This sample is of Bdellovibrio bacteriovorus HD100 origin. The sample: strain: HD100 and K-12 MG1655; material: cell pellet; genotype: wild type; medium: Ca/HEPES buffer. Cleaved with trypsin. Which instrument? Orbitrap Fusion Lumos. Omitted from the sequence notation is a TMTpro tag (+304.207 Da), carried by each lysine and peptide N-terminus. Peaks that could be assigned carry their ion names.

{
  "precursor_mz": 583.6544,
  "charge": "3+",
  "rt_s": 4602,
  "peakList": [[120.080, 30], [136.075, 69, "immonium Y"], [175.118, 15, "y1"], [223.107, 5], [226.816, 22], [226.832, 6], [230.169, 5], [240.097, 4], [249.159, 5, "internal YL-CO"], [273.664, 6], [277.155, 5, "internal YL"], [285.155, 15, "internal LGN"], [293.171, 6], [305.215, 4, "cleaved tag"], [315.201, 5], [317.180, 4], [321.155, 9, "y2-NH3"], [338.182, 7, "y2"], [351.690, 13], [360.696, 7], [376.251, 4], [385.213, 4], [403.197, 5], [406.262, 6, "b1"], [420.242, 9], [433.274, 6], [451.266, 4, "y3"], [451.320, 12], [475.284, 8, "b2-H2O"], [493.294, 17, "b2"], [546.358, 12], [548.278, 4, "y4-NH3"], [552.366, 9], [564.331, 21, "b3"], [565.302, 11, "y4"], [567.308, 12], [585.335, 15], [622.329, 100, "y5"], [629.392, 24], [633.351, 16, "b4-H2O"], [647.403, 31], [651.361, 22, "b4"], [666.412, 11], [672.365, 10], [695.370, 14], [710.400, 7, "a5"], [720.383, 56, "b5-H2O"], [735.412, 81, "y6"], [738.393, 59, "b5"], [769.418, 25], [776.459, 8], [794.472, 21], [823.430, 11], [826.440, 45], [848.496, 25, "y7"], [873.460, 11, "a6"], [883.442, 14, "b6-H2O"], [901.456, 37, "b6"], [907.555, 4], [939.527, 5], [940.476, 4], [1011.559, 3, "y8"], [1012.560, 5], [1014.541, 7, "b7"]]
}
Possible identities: {"TSASSYLLGNLYR": 0.99}
Modified residues: only the fixed ones
Chemical formula: C72[13C]7H126N18[15N]2O24
Mass error: -0.9 ppm
Share of listed intensity explained: 61%
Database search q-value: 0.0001
Protein: ABC-type dipeptide/oligopeptide/nickel transport systems (oppA, Q6MLN5)
Organism: Bdellovibrio bacteriovorus
Neutral mass: 1747.941 Da